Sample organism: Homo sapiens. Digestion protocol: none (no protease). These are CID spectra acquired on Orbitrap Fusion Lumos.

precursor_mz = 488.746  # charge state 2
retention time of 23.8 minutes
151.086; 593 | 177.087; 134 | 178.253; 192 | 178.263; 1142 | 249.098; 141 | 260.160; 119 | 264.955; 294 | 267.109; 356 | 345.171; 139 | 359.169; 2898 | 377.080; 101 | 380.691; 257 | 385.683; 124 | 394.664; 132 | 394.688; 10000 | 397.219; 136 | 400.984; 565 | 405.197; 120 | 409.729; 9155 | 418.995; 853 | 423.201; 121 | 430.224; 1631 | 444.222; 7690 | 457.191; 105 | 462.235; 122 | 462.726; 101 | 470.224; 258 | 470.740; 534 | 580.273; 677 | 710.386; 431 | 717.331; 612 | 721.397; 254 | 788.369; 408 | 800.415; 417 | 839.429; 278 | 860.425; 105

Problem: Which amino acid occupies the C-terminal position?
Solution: Alanine (A).

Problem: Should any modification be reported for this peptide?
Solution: No modifications to list.

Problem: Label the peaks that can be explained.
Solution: 260.16 [y3 +AVA] | 397.22 [y4 +H] | 710.39 [y7 +EAI] | 839.43 [y8 +E] | 267.11 [b2 +HE] | 580.27 [b5 +EAI] | 717.33 [b6 +H] | 359.17 [b6^2+] | 788.37 [b7 +A] | 394.69 [b7^2+] | 444.22 [b8^2+ +V] | 249.10 [b2-18] | 385.68 [b7-18^2+]

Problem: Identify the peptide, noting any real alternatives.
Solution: HEEAIHAVA
Chance of being right: 99%
Competing matches: none

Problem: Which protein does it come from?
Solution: Striatin-4 (STRN4, Q9NRL3), residues 724 to 732.